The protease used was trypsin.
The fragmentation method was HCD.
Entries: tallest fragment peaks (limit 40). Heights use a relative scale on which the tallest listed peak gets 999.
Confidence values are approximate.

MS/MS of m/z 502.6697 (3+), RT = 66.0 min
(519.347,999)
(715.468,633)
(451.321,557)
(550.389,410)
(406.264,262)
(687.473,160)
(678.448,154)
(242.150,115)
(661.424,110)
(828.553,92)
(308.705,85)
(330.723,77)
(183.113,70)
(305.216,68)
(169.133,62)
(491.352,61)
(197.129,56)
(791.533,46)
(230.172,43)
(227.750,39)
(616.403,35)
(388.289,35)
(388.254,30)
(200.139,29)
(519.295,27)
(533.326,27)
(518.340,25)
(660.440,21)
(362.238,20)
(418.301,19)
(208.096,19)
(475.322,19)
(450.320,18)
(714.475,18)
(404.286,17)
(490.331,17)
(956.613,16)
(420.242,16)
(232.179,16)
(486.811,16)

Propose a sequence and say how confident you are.
  (tmtpro)-TIPVLQVK(tmtpro) | confident, 99%

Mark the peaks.
internal PV-CO	169.13
internal PV	197.13
internal LQ	242.15
tag ion	305.22
b(1)	406.26
y(1)	451.32
a(2)	491.35
b(2)	519.35
y(2)	550.39
b(3)	616.40
y(3)-H2O	660.44
y(3)-NH3	661.42
y(3)	678.45
a(4)	687.47
b(4)	715.47
y(4)	791.53
b(5)	828.55
b(6)	956.61

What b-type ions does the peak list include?
b1, b2, b3, b4, b5 and b6.

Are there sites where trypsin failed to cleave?
It has none.

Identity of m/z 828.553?
Ion b(5) is the peak at m/z 828.553: the first 5 residues (TIPVL), charge 1+.